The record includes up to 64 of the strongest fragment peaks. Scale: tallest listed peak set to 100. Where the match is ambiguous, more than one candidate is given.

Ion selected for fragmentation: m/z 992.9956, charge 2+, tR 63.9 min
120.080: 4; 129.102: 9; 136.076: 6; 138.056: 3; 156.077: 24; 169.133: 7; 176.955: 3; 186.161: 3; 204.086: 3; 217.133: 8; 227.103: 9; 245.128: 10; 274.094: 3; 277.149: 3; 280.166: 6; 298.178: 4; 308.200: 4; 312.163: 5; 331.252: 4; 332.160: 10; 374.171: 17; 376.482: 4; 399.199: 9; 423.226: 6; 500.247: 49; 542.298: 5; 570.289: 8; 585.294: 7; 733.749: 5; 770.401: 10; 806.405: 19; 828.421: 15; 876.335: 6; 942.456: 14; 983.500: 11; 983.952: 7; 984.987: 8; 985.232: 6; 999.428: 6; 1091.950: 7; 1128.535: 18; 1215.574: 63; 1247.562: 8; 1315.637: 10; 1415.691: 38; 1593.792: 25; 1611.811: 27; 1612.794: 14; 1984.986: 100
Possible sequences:
#1 FPEPVTVSWNSGALTSGVH (99%)
PTMs: none
Theoretical neutral mass: 1983.9690 Da
Mass error: +3.8 ppm
Intensity explained: 76%
Residues whose order the peaks leave open: F1-P2, P4-V5, T6-V7, S11-L14, G17-V18
Explained peaks:
| m/z | ion |
|---|---|
| 1984.986 | parent |
| 1215.574 | y12 |
| 500.247 | y5 |
| 1415.691 | y14 |
| 1611.811 | y16 |
| 1593.792 | y16-H2O |
| 156.077 | y1 |
| 806.405 | y16++ |
| 1128.535 | y11 |
| 374.171 | b3 |
| 828.421 | y9 |
| 942.456 | y10 |
| 770.401 | b7 |
| 245.128 | b2 |
| 227.103 | int(PE) |
| 399.199 | y4 |
| 217.133 | a2 |
| 570.289 | b5 |
| 423.226 | int(PEPV) |
| 280.166 | int(PVT-H2O) |
| 542.298 | a5 |
| 312.163 | y3 |
| 298.178 | int(PVT) |
| 120.080 | imm F |

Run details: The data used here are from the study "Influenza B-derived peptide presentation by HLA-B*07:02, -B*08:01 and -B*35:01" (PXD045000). The sample originates from Homo sapiens. Was there a digestion step? No, the peptides were measured without protease treatment. Analysis was carried out on Q Exactive.